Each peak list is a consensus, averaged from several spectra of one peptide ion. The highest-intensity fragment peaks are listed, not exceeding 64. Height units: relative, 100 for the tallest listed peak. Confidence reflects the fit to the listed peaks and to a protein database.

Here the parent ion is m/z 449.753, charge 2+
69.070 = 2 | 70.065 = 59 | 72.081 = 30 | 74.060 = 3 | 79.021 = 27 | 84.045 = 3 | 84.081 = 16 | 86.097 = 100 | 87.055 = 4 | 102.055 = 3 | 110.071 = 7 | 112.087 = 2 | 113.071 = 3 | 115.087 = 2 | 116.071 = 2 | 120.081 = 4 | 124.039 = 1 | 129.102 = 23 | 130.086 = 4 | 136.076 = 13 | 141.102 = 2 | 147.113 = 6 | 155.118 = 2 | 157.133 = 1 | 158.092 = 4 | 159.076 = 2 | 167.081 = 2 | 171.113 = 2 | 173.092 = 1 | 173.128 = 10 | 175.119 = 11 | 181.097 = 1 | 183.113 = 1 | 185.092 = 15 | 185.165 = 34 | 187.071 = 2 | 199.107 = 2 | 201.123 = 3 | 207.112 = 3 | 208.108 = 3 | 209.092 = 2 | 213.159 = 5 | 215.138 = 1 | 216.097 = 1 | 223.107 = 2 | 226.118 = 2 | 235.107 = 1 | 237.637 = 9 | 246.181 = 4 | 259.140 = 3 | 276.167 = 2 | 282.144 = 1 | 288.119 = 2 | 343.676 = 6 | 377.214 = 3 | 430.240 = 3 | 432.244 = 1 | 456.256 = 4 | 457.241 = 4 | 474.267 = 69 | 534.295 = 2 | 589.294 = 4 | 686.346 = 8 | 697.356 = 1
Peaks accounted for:
- 175.119: y1
- 276.167: y2
- 377.214: y3
- 474.267: y4
- 237.637: y4++
- 589.294: y5
- 686.346: y6
- 343.676: y6++
- 213.159: b2
- 158.092: y1-NH3
- 259.140: y2-NH3
- 456.256: y4-H2O
- 457.241: y4-NH3
- 185.165: a2
- 171.113: int(PT-CO)
- 181.097: int(PT-H2O)
- 199.107: int(PT)
- 70.065: imm P
- 72.081: imm V
- 74.060: imm T
- 86.097: imm L/I
- 112.087: imm R-NH3
Best match: VIPDPTTR 0.99
PTMs: none; Molecular formula: C39H67N11O13; Monoisotopic mass: 897.4920 Da; Source protein: Nickel-binding periplasmic protein (nikA, P33590); Protein's organism: Escherichia coli

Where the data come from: Species: Escherichia coli. Ion dissociation was performed by HCD.